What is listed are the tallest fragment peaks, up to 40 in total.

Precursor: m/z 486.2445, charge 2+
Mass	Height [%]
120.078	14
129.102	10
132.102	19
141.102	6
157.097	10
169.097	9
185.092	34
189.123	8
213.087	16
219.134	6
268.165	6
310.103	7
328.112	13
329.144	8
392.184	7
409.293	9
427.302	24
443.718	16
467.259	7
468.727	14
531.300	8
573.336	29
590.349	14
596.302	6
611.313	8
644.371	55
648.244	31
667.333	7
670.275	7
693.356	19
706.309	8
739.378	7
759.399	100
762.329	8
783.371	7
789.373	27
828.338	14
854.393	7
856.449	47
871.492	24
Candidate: DPDADRLAV (prob. 99%)
Modifications: none
Mass error: +2.5 ppm
Bond coverage: 7 of 8
Protein: Phosphopentomutase (PGM2, Q96G03)
Organism: Homo sapiens
Order not shown by the fragments: D5-R6
Identified fragments:
- 759.399: y7
- 644.371: y6
- 856.449: y8
- 185.092: a2
- 573.336: y5
- 213.087: b2
- 328.112: b3
- 189.123: y2
- 854.393: b8
- 392.184: b7^2
- 310.103: b3-H2O
- 670.275: b6
- 783.371: b7

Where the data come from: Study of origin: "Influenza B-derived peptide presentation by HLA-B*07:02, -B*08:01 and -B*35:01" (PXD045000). Sample: Homo sapiens. The sample: strain: C1R.B*07:02; material: B-lymphoblastoid cells; genotype: transfected with HLA-B*07:02; treatment: uninfected; extract: HLA class I peptides immunopurified with W6/32 antibody; fraction: pool 3. Undigested sample; no protease applied. These spectra were measured on Q Exactive.